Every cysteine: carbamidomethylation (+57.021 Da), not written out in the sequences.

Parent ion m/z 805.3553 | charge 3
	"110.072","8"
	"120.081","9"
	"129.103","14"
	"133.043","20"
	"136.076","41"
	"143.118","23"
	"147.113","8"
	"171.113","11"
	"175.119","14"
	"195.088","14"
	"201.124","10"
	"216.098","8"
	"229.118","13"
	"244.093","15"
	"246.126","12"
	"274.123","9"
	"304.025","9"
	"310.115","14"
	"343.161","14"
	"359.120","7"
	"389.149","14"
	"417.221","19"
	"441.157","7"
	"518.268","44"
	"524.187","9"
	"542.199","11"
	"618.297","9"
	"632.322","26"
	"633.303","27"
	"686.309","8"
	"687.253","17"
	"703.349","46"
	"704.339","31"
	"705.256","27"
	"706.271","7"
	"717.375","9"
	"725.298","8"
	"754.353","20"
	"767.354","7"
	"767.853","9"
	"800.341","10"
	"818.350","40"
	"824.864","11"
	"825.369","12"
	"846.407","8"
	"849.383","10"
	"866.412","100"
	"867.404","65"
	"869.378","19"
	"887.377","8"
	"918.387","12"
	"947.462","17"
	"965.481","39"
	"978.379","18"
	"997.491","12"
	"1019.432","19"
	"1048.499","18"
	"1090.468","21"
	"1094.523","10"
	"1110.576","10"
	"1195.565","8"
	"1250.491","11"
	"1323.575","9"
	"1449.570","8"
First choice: GHDMTYICLDNEVYANTGGQR, probability 99%
Formula: C100H152N30O36S2
Precursor mass error: +0.6 ppm
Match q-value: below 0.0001
From protein: Pyruvate flavodoxin oxidoreductase subunit beta (porB, A0AAI8ML96)
Location: 129-149
Organism: Helicobacter cinaedi
Measured neutral mass: 2413.044 Da
Residues whose order the peaks leave open: G1-H2, Y6-I7, L9-N11, A15-N16, G18-Q20
Peaks accounted for: {"175.12": "y1", "417.22": "y4", "518.27": "y5", "703.35": "y7", "866.41": "y8", "965.48": "y9", "1094.52": "y10", "195.09": "b2", "310.12": "b3", "441.16": "b4", "542.20": "b5", "818.35": "b7", "978.38": "b8", "1449.57": "b12", "725.30": "b12(2+)", "849.38": "y8-17", "947.46": "y9-18", "524.19": "b5-18", "687.25": "b6-18", "800.34": "b7-18", "201.12": "internal LD-28", "216.10": "internal NT", "229.12": "internal LD", "244.09": "internal NE", "246.13": "internal IC-28", "274.12": "internal IC", "343.16": "internal LDN", "359.12": "internal DNE", "389.15": "internal CLD", "110.07": "H immonium", "133.04": "C(cam) immonium", "136.08": "Y immonium"}

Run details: The sample comes from Helicobacter cinaedi CCUG 18818 = ATCC BAA-847. The digestion used trypsin. Mass spectrometer: Q Exactive HF.